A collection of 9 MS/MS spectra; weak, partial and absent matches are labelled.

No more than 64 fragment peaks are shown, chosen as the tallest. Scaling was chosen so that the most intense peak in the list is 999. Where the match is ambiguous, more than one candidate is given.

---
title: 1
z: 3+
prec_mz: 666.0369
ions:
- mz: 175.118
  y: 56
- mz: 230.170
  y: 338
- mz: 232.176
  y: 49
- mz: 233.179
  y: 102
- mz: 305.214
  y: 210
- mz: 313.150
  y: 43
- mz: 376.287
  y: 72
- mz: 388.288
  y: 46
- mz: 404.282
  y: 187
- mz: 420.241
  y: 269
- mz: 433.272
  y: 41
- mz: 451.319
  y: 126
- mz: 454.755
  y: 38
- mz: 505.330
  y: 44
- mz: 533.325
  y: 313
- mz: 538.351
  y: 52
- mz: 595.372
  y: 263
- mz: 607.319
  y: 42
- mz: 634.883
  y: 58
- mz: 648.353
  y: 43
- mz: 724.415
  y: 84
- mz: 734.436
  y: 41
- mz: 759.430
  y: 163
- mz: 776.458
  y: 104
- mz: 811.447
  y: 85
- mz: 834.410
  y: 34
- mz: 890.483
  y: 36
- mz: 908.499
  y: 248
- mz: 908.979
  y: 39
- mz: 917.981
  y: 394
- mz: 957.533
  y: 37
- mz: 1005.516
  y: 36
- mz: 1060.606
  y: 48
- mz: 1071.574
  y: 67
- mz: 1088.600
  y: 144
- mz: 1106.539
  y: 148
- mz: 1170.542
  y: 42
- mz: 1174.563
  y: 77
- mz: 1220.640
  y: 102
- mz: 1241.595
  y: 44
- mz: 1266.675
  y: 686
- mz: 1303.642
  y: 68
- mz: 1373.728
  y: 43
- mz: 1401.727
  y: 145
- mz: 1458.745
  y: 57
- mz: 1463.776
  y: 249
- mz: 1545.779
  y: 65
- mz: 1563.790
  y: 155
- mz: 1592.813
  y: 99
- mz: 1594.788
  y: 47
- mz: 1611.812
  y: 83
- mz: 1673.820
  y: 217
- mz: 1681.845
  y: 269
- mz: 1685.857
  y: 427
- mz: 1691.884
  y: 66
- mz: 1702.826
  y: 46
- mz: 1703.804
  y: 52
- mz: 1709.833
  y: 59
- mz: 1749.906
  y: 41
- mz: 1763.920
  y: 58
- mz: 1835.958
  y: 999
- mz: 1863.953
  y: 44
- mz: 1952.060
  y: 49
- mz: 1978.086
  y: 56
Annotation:
  305.21 intact tag
  313.15 int PTN
  376.29 a1
  404.28 b1
  451.32 y1
  454.76 y6(2+)
  505.33 a2
  533.33 b2
  538.35 y2
  595.37 y3
  724.42 y4
  759.43 b4-17
  776.46 b4
  811.45 y5
  890.48 y6-18
  908.50 y6
  957.53 b6-17
  1005.52 y7-17
  1060.61 a7
  1071.57 b7-17
  1088.60 b7
  1220.64 y9
  1373.73 a10
  1401.73 b10
  1458.75 b11
  1463.78 y11
  1545.78 b12
  1592.81 y12
Peptide call: [TMTpro]-VESRPTNPSEGSK[TMTpro] (confidence 99%)
Bond coverage: 9 of 12
Measured neutral mass: 1995.089 Da

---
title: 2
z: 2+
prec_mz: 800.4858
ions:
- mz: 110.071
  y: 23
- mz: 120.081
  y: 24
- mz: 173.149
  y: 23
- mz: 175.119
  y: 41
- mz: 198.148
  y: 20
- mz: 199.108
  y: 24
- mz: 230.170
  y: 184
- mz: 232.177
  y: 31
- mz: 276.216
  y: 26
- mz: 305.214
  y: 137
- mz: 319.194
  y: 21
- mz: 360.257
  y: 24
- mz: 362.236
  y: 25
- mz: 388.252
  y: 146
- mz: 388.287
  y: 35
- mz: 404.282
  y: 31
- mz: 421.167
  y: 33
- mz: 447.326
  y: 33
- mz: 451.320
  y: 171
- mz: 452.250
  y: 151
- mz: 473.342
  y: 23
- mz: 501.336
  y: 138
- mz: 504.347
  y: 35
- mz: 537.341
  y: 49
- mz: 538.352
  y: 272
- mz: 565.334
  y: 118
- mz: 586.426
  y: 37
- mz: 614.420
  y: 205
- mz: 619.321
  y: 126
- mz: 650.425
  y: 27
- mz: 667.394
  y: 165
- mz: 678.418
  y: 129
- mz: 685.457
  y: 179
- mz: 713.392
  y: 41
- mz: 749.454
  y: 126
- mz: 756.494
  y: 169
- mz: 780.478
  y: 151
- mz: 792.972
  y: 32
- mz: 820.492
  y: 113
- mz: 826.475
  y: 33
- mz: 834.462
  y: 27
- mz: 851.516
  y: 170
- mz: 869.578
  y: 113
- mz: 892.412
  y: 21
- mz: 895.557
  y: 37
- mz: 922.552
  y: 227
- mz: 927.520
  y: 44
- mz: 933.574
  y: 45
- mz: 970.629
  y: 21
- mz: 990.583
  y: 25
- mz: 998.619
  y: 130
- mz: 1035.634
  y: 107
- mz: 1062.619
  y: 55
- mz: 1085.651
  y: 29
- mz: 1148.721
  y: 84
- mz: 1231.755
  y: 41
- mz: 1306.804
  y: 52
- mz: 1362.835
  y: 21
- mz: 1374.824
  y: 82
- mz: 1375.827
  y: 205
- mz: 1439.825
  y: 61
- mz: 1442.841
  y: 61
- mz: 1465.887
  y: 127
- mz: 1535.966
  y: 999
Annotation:
  305.21 intact tag
  451.32 y1
  452.25 b1
  501.34 b2-64
  537.34 a2
  538.35 y2
  565.33 b2
  614.42 b3-64
  650.43 a3
  667.39 y3
  678.42 b3
  685.46 b4-64
  749.45 b4
  756.49 b5-64
  780.48 y4
  820.49 b5
  851.52 y5
  869.58 b6-64
  922.55 y6
  933.57 b6
  998.62 b7-64
  1035.63 y7
  1062.62 b7
  1085.65 b8-64
  1148.72 y8
Peptide call: [TMTpro]-M[Oxidation]LIAALESK[TMTpro] (confidence 99%)
Bond coverage: 8 of 8
Measured neutral mass: 1598.957 Da

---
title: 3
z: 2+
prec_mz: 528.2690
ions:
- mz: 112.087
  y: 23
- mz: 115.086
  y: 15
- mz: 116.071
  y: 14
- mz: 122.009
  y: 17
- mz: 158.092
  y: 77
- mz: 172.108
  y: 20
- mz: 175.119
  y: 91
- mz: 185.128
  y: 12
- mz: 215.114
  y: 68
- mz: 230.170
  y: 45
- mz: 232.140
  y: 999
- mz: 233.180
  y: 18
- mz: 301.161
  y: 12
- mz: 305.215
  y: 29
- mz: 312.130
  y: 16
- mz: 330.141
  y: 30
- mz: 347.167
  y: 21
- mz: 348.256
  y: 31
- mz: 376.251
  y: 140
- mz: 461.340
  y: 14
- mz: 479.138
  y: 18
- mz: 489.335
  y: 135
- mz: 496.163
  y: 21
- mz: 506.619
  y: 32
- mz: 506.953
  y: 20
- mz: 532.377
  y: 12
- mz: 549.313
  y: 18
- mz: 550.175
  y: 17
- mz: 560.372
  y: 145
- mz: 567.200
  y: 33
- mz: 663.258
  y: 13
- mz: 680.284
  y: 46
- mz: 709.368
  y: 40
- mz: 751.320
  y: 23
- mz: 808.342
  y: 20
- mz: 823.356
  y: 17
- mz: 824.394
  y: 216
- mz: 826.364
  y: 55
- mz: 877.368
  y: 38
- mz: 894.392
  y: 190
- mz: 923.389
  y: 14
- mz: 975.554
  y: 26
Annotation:
  112.09 immonium R-17
  158.09 y1-17
  175.12 y1
  185.13 int LA
  215.11 y2-17
  232.14 y2
  305.22 intact tag
  330.14 y3-17
  347.17 y3
  348.26 a1
  376.25 b1
  461.34 a2
  479.14 y4-17
  489.34 b2
  496.16 y4
  532.38 a3
  550.18 y5-17
  560.37 b3
  567.20 y5
  663.26 y6-17
  680.28 y6
  709.37 b4
  824.39 b5
Peptide call: [+304.2071]-ALAC[+45.9877]DGR (confidence 90%)
Measured neutral mass: 1054.523 Da

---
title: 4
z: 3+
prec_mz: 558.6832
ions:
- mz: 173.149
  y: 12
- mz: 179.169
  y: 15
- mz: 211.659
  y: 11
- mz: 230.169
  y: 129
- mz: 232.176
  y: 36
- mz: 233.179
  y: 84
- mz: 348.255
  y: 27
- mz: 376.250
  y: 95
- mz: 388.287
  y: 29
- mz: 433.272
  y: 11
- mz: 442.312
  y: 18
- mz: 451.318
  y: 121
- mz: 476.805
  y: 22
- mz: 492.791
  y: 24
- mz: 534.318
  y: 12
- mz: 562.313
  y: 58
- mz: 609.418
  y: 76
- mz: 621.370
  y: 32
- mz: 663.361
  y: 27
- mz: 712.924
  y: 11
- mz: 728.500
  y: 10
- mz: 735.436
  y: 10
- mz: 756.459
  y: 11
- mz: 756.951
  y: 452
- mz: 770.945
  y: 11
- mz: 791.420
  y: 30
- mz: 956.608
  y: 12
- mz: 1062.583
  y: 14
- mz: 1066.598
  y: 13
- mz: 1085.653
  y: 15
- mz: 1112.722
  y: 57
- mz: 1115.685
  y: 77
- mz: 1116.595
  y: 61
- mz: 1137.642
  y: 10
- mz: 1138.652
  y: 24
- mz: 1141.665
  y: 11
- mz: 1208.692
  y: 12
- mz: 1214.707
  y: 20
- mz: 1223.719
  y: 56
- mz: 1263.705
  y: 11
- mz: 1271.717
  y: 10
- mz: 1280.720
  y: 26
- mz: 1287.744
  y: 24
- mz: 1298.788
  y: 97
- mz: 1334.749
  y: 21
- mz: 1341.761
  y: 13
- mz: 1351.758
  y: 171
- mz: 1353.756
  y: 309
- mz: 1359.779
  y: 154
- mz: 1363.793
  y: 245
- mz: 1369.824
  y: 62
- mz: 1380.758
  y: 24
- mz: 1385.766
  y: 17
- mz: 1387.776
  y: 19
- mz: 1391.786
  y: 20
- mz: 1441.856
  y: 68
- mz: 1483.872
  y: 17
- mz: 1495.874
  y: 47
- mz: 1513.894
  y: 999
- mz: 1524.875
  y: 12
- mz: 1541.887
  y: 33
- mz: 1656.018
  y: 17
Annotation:
  348.26 a1
  376.25 b1
  433.27 b2
  442.31 y2(2+)
  451.32 y1
  534.32 a3
  562.31 b3
  663.36 b4
  791.42 b5
  1112.72 y4
  1223.72 b6
  1298.79 y6
Peptide call: [TMTpro]-AGETQK[TMTpro]K[TMTpro] (confidence 90%)
Bond coverage: 6 of 6
Measured neutral mass: 1673.028 Da

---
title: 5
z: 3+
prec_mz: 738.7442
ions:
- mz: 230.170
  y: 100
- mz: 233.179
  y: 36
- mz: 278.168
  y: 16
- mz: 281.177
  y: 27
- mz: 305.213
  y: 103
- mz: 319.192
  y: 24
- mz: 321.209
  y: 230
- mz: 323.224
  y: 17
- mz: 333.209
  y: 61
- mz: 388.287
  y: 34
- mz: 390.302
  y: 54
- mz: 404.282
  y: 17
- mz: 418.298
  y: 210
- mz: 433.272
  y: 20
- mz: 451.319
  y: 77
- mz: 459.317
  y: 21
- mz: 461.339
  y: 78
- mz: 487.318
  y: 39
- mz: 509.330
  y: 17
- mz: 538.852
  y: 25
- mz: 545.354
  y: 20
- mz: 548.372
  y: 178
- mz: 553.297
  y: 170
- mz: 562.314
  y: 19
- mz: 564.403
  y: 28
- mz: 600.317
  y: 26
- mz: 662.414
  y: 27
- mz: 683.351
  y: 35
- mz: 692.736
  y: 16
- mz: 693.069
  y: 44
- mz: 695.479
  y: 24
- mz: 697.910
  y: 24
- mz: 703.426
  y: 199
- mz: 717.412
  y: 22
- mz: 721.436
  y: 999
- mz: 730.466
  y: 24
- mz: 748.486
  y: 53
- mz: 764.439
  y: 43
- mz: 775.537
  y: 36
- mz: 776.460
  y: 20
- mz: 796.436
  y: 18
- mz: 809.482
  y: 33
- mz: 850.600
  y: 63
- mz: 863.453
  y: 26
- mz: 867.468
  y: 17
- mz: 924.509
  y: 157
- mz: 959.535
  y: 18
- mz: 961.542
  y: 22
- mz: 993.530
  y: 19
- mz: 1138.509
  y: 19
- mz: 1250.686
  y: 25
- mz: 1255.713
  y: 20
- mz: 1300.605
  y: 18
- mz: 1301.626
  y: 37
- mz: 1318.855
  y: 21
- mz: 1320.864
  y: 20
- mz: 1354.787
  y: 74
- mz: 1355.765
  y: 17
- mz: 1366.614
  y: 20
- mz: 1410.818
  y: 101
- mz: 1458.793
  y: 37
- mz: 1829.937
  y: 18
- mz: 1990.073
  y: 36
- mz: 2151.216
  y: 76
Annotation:
  305.21 intact tag
  390.30 a1
  418.30 b1
  451.32 y1
  538.85 b4(2+)
  600.32 y2
  683.35 y3-64
  717.41 precursor-64(3+)
  796.44 y4-64
  850.60 b2
  1354.79 b6
Peptide call: [+304.2071]-LK[+304.2071]PEYDIM[+15.9949]C[+45.9877]K[+304.2071] (confidence 90%)
Measured neutral mass: 2213.211 Da

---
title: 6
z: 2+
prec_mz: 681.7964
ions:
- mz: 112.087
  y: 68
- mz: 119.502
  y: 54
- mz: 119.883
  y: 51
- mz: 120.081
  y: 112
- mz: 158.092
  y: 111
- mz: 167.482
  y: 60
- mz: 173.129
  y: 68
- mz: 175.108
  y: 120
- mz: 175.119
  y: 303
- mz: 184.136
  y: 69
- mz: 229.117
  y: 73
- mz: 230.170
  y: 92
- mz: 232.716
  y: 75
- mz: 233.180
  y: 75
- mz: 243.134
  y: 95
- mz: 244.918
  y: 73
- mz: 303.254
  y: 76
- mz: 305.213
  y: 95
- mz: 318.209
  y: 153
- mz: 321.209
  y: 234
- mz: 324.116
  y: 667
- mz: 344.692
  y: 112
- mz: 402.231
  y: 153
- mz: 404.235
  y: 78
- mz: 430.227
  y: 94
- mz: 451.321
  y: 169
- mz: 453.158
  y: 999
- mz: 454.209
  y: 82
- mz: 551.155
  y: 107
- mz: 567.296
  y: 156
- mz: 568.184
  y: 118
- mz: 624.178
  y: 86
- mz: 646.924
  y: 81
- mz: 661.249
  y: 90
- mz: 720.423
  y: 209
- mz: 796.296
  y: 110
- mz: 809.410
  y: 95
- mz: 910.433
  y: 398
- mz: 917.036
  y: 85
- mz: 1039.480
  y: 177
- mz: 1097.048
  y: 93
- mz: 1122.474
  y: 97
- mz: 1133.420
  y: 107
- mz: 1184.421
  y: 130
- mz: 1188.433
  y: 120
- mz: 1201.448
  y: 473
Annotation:
  112.09 immonium R-17
  158.09 y1-17
  175.12 y1
  229.12 int ID
  305.21 intact tag
  324.12 y2
  453.16 y3
  454.21 b1
  551.16 y4-17
  567.30 b2
  568.18 y4
  796.30 y6
  910.43 b5
  1039.48 b6
Peptide call: [+304.2071]-C[+45.9877]IDIDEC[+45.9877]R (confidence 45%); alternatively [+304.2071]-C[+45.9877]LDIDEC[+45.9877]R (confidence 45%)
Mass alone cannot separate the I and L versions.
Measured neutral mass: 1361.578 Da

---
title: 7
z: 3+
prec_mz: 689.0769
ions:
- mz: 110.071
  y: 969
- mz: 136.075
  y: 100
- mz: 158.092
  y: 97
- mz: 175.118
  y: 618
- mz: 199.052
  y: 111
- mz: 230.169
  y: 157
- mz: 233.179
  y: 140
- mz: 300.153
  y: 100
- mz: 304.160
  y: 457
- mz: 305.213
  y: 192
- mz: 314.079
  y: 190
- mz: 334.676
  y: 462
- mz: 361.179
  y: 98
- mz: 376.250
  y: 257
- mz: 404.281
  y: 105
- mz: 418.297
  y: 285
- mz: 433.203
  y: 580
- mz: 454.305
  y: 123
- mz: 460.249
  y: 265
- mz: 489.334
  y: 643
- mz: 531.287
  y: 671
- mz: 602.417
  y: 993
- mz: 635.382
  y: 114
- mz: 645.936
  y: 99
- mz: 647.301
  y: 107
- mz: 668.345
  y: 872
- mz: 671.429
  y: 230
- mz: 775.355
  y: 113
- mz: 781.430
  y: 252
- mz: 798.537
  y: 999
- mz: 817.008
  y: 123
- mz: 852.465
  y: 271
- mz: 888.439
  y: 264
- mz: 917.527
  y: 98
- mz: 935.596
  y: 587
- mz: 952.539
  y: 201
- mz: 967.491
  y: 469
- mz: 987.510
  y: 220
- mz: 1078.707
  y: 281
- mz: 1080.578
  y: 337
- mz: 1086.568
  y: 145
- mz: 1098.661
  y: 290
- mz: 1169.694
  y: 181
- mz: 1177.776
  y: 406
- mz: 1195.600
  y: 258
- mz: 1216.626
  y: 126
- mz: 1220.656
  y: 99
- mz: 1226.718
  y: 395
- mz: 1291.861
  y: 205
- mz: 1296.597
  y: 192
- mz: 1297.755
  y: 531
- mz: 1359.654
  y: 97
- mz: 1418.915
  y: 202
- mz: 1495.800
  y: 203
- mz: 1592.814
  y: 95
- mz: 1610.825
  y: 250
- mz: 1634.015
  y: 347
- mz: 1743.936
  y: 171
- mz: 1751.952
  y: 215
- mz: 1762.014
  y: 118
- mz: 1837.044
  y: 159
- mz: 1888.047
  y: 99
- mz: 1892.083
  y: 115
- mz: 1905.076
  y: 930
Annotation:
  158.09 y1-17
  175.12 y1
  304.16 y2
  305.21 intact tag
  418.30 b1
  433.20 y3
  645.94 b6(2+)
  647.30 y5
  775.36 y6
  817.01 b9(2+)
  888.44 y7
  987.51 y8
  1078.71 b4
  1086.57 y9
  1177.78 b5
  1418.92 b7
Peptide call: [TMTpro]-LK[TMTpro]EVVLQVDEER (confidence 99%)
Bond coverage: 9 of 11
Measured neutral mass: 2064.209 Da

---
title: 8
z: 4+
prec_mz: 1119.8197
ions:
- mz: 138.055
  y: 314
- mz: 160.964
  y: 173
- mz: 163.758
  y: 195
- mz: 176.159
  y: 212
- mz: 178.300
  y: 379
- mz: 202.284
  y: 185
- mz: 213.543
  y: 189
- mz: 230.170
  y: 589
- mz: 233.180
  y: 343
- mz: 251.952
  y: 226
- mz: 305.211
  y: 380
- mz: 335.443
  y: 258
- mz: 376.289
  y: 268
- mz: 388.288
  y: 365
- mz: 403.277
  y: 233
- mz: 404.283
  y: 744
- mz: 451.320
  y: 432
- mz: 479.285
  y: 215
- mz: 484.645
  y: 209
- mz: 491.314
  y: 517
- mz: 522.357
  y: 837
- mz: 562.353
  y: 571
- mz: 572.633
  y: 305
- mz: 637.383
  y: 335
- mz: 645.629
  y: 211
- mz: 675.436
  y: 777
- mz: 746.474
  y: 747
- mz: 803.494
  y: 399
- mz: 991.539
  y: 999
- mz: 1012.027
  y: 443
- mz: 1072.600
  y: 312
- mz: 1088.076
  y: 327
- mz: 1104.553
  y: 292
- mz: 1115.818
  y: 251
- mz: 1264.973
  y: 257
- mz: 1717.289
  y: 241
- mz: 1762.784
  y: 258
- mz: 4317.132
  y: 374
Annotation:
  376.29 a1
  404.28 b1
  451.32 y1
  491.31 b2
  522.36 y2
  562.35 b3
  637.38 y3
  675.44 b4
  746.47 b5
  803.49 b6
  991.54 y6
  1012.03 y12(2+)
Peptide call: [TMTpro]-VSALAGPSSDDENEEESK[TMTpro]PEK[TMTpro]EDEPQEDAK[TMTpro] (confidence 90%)
Bond coverage: 11 of 29
Measured neutral mass: 4475.250 Da

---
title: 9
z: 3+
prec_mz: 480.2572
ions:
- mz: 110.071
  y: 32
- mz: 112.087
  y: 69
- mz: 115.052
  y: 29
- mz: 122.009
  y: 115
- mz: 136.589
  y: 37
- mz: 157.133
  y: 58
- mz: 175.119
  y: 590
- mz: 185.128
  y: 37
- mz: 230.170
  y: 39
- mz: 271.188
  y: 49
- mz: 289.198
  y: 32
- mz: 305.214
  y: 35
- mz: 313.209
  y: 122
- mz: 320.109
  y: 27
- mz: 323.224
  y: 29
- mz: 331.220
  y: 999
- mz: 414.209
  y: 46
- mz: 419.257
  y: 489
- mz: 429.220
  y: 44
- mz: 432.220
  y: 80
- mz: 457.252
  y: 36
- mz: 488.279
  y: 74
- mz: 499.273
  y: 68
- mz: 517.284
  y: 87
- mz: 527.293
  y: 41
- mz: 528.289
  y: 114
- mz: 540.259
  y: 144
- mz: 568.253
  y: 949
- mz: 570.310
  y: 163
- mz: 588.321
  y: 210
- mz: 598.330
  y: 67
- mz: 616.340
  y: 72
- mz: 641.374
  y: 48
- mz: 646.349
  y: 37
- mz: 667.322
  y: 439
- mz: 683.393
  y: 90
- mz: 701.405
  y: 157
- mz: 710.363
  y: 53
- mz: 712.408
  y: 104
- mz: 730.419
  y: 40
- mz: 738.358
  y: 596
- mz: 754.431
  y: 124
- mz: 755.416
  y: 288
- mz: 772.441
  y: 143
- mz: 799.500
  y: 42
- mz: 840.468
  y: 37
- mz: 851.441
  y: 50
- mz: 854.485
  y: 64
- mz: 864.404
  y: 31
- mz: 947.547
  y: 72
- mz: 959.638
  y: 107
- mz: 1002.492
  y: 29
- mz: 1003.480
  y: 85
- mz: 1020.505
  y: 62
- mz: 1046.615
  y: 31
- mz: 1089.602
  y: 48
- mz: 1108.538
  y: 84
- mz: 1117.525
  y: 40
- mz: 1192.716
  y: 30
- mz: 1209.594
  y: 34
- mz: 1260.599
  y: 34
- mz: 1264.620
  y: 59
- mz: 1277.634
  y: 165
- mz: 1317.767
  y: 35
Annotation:
  112.09 immonium R-17
  157.13 int AI-28
  175.12 y1
  185.13 int AI
  305.21 intact tag
  313.21 y2-18
  320.11 int C[+45.9877]VA
  331.22 y2
  414.21 int AADR
  419.26 b1
  429.22 y3-17
  499.27 y4-18
  517.28 y4
  540.26 a2
  568.25 b2
  570.31 y5-18
  588.32 y5
  667.32 b3
  683.39 y6-18
  701.41 y6
  710.36 a4
  738.36 b4
  754.43 y7-18
  755.42 y7-17
  772.44 y7
  851.44 b5
  854.49 y8-17
  1002.49 y9-18
  1003.48 y9-17
  1020.51 y9
  1108.54 b8
Peptide call: [+304.2071]-NC[+45.9877]VAIAADRR (confidence 90%)
Measured neutral mass: 1437.750 Da

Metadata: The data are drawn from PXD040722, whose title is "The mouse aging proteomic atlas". Sample species: Mus musculus. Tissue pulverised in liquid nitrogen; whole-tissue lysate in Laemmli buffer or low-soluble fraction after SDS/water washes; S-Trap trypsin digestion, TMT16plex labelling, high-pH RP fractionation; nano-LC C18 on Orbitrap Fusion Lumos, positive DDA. The enzyme used for digestion was trypsin. These spectra were measured on Orbitrap Fusion Lumos.